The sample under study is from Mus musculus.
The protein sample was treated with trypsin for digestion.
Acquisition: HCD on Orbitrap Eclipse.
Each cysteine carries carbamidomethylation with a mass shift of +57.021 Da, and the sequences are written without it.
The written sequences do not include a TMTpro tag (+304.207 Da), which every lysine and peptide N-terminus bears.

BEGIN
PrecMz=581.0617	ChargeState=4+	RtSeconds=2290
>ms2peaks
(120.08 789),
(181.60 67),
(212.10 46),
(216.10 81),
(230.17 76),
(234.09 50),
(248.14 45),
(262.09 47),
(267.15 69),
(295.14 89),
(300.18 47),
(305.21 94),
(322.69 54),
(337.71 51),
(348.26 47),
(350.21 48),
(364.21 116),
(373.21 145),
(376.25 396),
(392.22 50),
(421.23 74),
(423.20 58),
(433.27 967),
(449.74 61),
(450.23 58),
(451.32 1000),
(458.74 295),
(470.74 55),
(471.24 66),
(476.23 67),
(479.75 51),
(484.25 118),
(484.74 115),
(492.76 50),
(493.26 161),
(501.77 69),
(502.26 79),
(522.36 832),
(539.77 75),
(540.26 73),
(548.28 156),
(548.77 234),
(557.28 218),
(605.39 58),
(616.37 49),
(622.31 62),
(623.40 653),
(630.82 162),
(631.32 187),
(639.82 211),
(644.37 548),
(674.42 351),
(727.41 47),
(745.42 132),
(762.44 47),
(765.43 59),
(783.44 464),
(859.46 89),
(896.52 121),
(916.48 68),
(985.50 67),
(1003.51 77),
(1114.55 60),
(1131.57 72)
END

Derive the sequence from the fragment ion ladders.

The precursor ion at m/z 581.0617 carries charge 4+, so its neutral mass is 2320.218 Da.

Starting from water plus a proton (19.018), the y series reads from the C-terminus:
y1 451.32: +432.30 = K(+304.21)
y2 522.36: +71.04 = A
y3 623.40: +101.04 = T
y4 783.44: +160.04 = C(+57.02)
y5 896.52: +113.08 = L/I
End of the y ladder to MH+: 1424.70 = a gap of unknown composition

b series, N-terminal residue first, counted from a proton (1.007):
b1 376.25: +375.24 = A with the terminal +304.21
b2 433.27: +57.02 = G
b4 644.37: +211.10 = a gap (could be N + P, in either order)
b5 745.42: +101.05 = T
b6 859.46: +114.04 = N
b7 916.48: +57.02 = G
b8 1003.51: +87.03 = S
b9 1131.57: +128.06 = Q

From b 1131.57, y 896.52 and the neutral mass: 294.14 = tentatively F + F

The steps fix AG[211.10 Da]TNGSQ[294.14 Da]LCTAK, where a mass stands for residues that they leave open. Mass does not tell L from I, so L stands for either.

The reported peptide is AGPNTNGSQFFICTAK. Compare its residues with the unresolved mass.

PN accounts for the 211.10 gap (calc. 211.096).
FF accounts for the 294.14 gap (calc. 294.137).
Total: 2320.213 Da calculated, 2320.218 Da from the precursor.

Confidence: 99%
Identified fragments: y1 451.32, y2 522.36, y3 623.40, y4 783.44, y4^2 392.22, y5 896.52, b1 376.25, b2 433.27, b4 644.37, b5 745.42, b6 859.46, b7 916.48, b8 1003.51, b9 1131.57, y3-H2O 605.39, y4-H2O 765.43, b5-H2O 727.41, b8-H2O 985.50, b9-NH3 1114.55, a1 348.26, a4 616.37, int. PN 212.10, int. NT 216.10, int. CT-CO 234.09, int. CT 262.09, int. FF-CO 267.15, int. FF 295.14, int. QFF 423.20, Imm-F 120.08, cleaved tag 305.21